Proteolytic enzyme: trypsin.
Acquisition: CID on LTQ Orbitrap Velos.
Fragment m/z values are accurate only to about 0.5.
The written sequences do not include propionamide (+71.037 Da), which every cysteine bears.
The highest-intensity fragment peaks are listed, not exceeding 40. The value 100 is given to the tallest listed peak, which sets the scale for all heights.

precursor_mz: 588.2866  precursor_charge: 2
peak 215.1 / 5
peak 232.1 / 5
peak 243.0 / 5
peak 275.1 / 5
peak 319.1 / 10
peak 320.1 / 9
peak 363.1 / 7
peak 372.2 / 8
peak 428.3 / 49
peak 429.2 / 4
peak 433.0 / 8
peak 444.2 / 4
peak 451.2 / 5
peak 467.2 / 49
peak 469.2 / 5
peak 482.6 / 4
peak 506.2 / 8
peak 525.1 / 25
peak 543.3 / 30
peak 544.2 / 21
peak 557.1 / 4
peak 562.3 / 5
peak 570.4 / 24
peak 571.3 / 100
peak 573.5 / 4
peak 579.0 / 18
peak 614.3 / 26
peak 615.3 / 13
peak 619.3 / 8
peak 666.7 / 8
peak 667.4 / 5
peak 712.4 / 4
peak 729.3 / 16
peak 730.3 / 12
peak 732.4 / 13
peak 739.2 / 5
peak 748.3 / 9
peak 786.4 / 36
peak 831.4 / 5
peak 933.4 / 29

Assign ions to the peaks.
y9^2 at 467.2, y4 at 428.3, y8 at 786.4, y5 at 543.3, y9 at 933.4, y6 at 614.3, y7 at 729.3, b7 at 748.3, b3-H2O at 372.2, y2 at 232.1, b2 at 243.0, b5 at 562.3, y7-NH3 at 712.4

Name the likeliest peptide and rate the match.
- ELFGDADPVGR, 99%